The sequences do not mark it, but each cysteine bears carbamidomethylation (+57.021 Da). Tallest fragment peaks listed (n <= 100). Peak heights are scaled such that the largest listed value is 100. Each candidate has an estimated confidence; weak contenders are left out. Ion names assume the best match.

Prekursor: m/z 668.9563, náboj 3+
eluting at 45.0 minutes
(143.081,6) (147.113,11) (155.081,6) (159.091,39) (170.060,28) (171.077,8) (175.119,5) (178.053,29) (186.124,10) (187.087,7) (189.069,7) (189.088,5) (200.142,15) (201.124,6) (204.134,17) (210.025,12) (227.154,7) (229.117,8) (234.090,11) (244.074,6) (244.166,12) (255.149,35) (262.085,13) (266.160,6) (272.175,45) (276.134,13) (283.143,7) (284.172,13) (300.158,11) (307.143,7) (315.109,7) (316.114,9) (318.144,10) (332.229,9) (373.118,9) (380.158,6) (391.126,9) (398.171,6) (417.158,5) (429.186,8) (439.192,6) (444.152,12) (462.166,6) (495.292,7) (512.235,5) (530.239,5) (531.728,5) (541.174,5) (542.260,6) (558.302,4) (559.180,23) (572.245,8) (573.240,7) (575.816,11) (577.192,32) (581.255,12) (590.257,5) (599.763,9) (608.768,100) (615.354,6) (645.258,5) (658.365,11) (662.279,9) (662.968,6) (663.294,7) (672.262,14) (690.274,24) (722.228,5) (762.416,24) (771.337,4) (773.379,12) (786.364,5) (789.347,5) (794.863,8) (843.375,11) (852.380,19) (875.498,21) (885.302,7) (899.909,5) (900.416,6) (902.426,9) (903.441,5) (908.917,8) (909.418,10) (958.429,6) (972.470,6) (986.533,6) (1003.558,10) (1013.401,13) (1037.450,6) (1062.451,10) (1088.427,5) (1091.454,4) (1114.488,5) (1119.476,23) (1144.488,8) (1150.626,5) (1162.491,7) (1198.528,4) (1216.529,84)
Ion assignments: 147.113 is y1 +K, 204.134 is y2 +G, 332.229 is y3 +K, 495.292 is y4 +Y, 773.379 is y6 +DY, 902.426 is y7 +E, 1062.451 is y8 +C, 531.728 is y8++, 1119.476 is y9 +G, 1216.529 is y10 +P, 608.768 is y10++, 262.085 is b2 +CT, 391.126 is b3 +E, 462.166 is b4 +A, 577.192 is b5 +D, 690.274 is b6 +L, 789.347 is b7 +V, 186.124 is y2-H2O, 1198.528 is y10-H2O, 599.763 is y10-H2O++, 244.074 is b2-H2O, 373.118 is b3-H2O, 444.152 is b4-H2O, 559.180 is b5-H2O, 672.262 is b6-H2O, 771.337 is b7-H2O, 234.090 is a2, 662.279 is a6, 155.081 is int. PG, 201.124 is int. DL-CO, 229.117 is int. DL, 315.109 is int. PGC, 316.114 is int. EAD, 417.158 is int. TEAD
Plausible peptides:
- CTEADLVPGCEDYYKGK, probability 90%
Elemental formula: C85H129N21O31S2
Error: -6.7 ppm
Matched intensity: 44%
Bond coverage: 14 of 16
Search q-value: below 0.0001
Source protein: Chitin-binding type-2 domain-containing protein (100115255, A0A7M6UDL0)
Residues: 221-237
Organism: Nasonia vitripennis
Stretches of unproven order: C1-T2, D12-Y13

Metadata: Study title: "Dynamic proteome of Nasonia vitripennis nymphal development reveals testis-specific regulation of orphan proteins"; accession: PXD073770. The specimen is from Nasonia vitripennis. Protease for the digest: trypsin. Acquisition was done on Q Exactive HF.